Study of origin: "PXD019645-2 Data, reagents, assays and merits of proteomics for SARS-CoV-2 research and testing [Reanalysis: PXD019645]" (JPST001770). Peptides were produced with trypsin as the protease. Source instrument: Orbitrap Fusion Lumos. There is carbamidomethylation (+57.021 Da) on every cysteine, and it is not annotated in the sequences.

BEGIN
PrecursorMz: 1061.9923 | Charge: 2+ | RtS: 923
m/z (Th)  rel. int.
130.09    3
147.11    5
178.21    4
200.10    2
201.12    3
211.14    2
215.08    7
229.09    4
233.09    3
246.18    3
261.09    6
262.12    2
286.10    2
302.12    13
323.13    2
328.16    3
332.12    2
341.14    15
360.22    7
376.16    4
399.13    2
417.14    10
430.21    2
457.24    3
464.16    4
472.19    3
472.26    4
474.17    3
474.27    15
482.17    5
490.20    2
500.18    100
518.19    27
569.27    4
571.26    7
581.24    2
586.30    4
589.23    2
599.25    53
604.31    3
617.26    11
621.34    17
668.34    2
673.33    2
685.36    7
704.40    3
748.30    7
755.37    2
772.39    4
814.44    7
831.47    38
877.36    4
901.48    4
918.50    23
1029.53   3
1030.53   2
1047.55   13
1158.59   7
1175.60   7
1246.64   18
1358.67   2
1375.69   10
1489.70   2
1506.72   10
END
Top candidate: [-17.0265]-QSSMTVMEAQESPLFNNVK (prob. 99%)
Modifications: cyclisation to pyroglutamate on the N-terminus
Formula: C90H143N23O32S2
Bonds covered: 15 of 18
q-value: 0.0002
Measured neutral mass: 2121.970 Da
Ion assignments:
ion	m/z
y1	147.11
y2	246.18
y3	360.22
y4	474.27
y5	621.34
y7	831.47
y8	918.50
y9	1047.55
y10	1175.60
y11	1246.64
y12	1375.69
y13	1506.72
b3	286.10
b4	417.14
b5	518.19
b6	617.26
b7	748.30
y1-17	130.09
y4-17	457.24
y5-17	604.31
y7-17	814.44
y8-17	901.48
y9-18	1029.53
y9-17	1030.53
y10-17	1158.59
y12-17	1358.67
y13-17	1489.70
b4-18	399.13
b5-18	500.18
b6-18	599.25
a5	490.20
AQ internal	200.10
TV internal	201.12
PL internal	211.14
MT-18 internal	215.08
NN internal	229.09
MT internal	233.09
ME internal	261.09
FN internal	262.12
NNV internal	328.16
FNN internal	376.16
PLFN internal	472.26
PLFNN internal	586.30
PLFNNV internal	685.36